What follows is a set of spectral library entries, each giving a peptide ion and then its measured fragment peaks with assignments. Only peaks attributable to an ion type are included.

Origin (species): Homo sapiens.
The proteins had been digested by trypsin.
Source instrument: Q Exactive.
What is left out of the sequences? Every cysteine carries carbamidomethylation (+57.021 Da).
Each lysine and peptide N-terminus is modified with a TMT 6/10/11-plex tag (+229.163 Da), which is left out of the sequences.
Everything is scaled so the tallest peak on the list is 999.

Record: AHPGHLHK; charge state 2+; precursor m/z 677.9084
110.072	161	imm(H)
230.171	647	intact tag
273.213	159	a1
301.209	470	b1
376.277	436	y1
410.273	299	a2
438.268	778	b2
459.281	250	y6(2+)
513.337	470	y2
527.813	113	y7(2+)
626.422	208	y3
729.402	175	b5
917.553	999	y6
Est. probability: 98%